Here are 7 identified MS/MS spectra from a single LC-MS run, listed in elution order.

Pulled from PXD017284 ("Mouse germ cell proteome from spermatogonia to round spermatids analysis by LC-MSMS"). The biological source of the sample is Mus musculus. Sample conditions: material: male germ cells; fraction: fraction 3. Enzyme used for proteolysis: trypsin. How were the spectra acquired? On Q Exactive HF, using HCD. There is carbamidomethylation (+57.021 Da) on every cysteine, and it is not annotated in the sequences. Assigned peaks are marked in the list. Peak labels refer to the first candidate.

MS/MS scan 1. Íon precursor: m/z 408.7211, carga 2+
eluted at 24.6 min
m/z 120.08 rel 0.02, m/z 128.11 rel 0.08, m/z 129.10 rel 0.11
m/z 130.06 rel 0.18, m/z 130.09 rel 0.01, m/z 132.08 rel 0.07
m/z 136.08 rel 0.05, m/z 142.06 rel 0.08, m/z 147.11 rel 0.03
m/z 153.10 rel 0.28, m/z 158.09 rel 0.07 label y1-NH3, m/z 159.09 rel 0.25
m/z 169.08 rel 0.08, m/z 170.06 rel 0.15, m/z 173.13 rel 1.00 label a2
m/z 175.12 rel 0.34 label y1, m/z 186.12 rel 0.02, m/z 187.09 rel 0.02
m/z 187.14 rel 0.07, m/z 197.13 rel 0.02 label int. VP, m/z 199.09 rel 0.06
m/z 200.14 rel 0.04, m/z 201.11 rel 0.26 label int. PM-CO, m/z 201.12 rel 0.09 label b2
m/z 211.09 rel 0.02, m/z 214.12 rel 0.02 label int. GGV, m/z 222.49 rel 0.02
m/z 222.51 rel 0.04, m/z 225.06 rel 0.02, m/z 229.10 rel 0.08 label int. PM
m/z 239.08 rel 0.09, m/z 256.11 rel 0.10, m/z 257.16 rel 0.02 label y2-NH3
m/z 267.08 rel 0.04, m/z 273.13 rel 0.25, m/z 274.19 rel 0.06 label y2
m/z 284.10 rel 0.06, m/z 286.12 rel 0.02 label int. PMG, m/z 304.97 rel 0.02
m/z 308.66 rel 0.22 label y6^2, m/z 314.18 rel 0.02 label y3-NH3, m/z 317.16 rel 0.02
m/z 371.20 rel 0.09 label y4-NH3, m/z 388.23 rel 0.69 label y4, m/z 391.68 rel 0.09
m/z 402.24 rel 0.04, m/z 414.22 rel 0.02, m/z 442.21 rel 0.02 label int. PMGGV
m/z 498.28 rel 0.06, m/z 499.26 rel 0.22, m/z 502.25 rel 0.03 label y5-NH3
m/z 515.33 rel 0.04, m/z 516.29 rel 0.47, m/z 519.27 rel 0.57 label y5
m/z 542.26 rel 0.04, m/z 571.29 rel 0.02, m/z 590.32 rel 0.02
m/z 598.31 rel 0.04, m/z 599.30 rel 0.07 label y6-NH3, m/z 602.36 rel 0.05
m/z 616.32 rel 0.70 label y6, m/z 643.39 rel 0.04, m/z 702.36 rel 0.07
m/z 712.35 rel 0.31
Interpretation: TVPMGGVR 99%
Modified residues: none
Explained intensity: 54%
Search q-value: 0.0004
Observed mass: 815.428 Da

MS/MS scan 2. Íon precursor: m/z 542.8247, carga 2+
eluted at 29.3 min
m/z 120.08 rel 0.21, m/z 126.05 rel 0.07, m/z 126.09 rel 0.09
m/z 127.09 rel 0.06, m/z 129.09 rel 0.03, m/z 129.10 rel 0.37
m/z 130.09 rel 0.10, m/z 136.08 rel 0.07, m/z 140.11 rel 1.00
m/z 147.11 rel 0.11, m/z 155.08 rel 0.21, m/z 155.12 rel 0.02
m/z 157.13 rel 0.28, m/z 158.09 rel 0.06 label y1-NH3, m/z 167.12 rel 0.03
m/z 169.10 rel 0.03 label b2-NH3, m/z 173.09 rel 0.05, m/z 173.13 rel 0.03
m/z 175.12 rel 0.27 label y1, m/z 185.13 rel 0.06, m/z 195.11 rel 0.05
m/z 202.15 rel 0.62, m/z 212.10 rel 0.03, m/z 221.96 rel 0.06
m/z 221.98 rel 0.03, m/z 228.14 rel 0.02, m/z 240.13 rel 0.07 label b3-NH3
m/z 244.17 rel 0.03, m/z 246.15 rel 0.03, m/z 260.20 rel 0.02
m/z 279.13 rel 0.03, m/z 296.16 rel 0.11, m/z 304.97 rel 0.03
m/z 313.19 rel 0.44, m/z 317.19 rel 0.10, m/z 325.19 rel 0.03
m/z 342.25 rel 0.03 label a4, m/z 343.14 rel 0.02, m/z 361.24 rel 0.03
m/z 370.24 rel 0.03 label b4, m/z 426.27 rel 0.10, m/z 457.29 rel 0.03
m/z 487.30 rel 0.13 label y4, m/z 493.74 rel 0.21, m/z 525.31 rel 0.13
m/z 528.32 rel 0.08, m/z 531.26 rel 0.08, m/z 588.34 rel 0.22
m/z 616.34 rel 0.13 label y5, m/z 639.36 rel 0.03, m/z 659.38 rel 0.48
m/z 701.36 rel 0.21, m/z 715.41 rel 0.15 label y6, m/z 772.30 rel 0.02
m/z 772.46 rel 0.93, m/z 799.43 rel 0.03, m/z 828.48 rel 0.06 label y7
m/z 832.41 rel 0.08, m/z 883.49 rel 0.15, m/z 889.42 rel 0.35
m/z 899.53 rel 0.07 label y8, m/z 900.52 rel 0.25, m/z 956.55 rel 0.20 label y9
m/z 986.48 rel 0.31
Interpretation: KGALVEAQLR 90%
Modified residues: none
Explained intensity: 13%
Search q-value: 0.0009
Observed mass: 1083.635 Da

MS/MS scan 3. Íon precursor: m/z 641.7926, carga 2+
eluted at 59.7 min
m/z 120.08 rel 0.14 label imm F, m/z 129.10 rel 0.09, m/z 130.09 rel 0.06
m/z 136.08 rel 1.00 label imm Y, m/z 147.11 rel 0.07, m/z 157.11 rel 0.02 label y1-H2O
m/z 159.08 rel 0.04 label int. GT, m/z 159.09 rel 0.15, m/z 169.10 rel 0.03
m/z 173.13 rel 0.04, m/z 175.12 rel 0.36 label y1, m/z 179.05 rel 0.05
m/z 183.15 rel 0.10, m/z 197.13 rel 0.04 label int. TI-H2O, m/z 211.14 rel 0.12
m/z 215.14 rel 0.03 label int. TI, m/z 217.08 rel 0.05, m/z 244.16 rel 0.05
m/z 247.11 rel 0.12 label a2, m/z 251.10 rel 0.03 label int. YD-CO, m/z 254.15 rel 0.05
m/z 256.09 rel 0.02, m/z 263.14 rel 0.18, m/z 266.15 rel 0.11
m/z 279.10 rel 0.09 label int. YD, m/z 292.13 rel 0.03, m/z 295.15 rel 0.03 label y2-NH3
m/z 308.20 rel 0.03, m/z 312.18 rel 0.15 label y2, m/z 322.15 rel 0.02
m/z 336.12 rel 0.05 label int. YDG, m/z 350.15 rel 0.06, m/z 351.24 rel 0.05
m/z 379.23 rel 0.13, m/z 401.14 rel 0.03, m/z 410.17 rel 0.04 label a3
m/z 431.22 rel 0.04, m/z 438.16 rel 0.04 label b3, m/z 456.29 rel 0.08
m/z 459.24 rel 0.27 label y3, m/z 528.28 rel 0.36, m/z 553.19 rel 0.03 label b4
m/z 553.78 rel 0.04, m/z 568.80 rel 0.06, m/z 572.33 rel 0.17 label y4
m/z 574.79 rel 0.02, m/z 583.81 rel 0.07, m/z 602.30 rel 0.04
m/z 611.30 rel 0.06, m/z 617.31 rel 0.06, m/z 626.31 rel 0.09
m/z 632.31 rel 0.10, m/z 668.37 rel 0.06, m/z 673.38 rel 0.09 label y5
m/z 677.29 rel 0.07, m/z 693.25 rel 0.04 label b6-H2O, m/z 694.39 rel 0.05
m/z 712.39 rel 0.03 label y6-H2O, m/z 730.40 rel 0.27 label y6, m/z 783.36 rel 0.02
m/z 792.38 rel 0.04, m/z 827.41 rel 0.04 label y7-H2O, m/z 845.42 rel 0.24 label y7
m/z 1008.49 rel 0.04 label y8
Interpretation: (pyro)-QYYDGTIFHR 99%
Modified residues: cyclisation to pyroglutamate on the N-terminus
Explained intensity: 55%
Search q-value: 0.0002
Observed mass: 1281.571 Da

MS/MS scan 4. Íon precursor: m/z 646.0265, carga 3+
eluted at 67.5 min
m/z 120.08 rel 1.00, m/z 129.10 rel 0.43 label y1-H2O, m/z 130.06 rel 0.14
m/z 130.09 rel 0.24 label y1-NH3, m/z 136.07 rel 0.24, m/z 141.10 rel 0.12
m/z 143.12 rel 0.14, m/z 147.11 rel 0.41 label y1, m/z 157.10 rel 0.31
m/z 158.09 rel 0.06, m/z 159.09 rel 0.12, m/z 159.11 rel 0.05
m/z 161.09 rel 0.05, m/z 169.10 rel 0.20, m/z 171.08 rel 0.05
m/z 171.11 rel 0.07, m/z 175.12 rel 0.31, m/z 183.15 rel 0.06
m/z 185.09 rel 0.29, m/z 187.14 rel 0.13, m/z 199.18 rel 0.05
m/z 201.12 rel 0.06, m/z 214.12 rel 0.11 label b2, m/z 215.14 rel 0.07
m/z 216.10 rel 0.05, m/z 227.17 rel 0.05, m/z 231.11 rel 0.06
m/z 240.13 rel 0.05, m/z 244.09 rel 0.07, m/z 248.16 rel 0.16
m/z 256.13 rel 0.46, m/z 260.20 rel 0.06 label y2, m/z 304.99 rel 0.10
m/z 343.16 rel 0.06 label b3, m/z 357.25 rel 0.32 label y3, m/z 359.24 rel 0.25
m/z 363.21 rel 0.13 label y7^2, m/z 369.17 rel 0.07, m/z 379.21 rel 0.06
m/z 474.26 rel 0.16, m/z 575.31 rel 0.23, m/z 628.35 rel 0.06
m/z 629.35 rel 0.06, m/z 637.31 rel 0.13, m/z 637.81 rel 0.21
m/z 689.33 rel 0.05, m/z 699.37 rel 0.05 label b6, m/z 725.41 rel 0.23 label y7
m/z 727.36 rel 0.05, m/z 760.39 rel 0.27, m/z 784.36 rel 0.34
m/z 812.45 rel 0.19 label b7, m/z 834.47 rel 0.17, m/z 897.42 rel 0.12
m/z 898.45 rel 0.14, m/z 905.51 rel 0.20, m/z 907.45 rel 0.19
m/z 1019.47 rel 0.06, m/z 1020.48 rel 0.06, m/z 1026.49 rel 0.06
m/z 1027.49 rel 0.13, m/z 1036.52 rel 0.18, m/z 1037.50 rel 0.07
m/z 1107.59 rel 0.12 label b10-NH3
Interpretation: VNEIKDILAQSPAAEPLK 90%
Modified residues: none
Explained intensity: 23%
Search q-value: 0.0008
Observed mass: 1935.058 Da
Probable second peptide in the scan: IQHGSGFGIEFNATDALR (3+), giving 175.12 [y1]; 359.24 [y3]; 379.21 [b3]; 474.26 [y4]; 575.31 [y5]; 760.39 [y7]; 784.36 [b8]; 1026.49 [b10]

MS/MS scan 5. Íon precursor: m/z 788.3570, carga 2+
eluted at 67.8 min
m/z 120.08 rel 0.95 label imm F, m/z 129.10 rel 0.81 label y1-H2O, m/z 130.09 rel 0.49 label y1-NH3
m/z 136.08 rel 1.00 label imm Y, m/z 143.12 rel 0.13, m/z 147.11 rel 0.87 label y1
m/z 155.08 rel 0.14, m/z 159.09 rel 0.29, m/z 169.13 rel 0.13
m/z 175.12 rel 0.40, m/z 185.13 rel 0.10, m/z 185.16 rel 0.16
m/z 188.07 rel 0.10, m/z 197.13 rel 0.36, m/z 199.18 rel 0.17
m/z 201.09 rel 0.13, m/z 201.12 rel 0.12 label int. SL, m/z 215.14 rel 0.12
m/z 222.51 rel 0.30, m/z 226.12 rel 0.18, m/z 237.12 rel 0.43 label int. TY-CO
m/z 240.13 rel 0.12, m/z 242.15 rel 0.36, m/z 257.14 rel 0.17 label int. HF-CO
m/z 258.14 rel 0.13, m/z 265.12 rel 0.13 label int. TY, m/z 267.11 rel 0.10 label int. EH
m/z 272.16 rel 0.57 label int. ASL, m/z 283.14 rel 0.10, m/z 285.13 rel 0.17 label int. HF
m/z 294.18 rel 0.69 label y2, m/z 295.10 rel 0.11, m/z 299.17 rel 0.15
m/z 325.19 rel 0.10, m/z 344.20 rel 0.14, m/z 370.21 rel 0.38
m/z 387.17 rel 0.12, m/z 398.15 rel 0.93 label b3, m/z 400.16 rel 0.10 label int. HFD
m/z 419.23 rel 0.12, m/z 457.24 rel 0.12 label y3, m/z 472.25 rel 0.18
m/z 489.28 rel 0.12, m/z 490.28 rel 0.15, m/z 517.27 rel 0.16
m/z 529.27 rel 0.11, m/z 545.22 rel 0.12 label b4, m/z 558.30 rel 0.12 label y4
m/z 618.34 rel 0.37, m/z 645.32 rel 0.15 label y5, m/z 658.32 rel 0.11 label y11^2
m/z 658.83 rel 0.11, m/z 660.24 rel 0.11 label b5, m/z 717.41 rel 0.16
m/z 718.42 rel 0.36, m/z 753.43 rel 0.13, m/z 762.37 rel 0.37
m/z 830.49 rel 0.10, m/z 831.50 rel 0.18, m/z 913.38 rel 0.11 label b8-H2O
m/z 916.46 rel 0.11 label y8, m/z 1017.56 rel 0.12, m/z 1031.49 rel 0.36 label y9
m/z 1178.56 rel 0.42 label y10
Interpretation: MEHFDASLSTYFK 99%
Modified residues: none
Explained intensity: 56%
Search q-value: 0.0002
Observed mass: 1574.699 Da

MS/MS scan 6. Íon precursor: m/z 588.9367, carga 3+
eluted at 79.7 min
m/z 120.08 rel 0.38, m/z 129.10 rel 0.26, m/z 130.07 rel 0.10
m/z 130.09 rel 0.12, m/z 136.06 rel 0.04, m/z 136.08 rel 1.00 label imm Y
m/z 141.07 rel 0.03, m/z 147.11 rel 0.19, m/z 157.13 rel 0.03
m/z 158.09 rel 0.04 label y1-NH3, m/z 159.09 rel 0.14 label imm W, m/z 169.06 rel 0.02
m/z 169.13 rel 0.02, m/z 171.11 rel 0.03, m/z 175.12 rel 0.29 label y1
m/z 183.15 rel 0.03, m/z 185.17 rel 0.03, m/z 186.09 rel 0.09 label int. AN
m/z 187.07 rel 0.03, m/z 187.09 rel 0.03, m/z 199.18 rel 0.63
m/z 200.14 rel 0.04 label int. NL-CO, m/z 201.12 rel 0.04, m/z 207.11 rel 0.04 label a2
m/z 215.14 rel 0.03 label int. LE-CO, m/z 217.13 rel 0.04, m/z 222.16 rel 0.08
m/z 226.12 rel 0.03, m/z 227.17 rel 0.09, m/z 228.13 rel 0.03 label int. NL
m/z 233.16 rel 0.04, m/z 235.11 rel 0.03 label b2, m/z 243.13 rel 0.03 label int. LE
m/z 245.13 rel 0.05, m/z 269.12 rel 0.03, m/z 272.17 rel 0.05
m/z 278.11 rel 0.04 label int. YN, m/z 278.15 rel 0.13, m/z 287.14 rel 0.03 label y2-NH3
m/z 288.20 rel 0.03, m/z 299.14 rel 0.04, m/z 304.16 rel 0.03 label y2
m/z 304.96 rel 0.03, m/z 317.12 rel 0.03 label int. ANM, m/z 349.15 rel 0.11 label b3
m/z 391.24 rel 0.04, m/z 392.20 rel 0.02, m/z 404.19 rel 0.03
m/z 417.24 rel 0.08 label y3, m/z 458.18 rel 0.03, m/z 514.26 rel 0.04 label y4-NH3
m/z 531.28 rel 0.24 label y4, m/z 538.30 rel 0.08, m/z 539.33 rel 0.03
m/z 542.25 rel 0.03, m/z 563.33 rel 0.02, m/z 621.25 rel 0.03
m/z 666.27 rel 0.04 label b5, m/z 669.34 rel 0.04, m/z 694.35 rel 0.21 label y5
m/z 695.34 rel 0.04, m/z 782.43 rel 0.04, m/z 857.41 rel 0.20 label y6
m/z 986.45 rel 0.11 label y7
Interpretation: YANMWLEYYNLER 99%
Modified residues: none
Explained intensity: 49%
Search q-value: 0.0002
Observed mass: 1763.788 Da

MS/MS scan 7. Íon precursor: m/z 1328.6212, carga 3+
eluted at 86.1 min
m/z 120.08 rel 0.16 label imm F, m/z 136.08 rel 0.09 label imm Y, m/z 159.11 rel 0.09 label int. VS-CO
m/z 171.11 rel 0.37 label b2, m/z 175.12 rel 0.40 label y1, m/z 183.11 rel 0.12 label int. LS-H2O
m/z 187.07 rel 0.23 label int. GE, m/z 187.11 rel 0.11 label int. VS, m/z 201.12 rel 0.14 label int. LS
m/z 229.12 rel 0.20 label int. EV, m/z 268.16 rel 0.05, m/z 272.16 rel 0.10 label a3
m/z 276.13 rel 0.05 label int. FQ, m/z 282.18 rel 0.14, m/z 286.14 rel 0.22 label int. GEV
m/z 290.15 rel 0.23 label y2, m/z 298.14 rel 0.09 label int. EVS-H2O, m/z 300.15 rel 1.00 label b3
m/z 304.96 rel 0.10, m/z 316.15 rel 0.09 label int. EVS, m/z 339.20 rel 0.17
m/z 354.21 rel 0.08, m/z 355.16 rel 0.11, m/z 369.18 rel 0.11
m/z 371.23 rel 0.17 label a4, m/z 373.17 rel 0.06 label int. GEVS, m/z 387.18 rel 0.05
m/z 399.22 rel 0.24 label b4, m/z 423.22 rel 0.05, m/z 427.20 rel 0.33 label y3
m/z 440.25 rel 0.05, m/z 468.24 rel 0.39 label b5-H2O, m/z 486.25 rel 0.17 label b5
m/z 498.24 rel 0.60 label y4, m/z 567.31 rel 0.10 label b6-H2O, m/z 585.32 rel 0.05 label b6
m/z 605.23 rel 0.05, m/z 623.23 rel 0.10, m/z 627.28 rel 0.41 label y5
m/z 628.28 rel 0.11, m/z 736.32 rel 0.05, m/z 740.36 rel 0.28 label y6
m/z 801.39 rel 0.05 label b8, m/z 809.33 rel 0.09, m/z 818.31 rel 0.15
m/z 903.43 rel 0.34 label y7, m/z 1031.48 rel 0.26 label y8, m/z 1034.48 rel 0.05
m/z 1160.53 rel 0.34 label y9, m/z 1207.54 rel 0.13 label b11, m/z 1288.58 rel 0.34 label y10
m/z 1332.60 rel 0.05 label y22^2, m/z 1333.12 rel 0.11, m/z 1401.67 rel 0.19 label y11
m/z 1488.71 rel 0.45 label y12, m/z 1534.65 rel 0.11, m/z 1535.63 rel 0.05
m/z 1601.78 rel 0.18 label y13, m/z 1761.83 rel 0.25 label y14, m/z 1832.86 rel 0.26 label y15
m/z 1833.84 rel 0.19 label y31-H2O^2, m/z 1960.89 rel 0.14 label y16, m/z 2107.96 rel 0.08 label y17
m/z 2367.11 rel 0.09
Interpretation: LGEVSVESENYIQAVEEFQACLSLQEQYLEAHDR 99%
Modified residues: only the fixed ones
Explained intensity: 84%
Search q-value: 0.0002
Observed mass: 3982.842 Da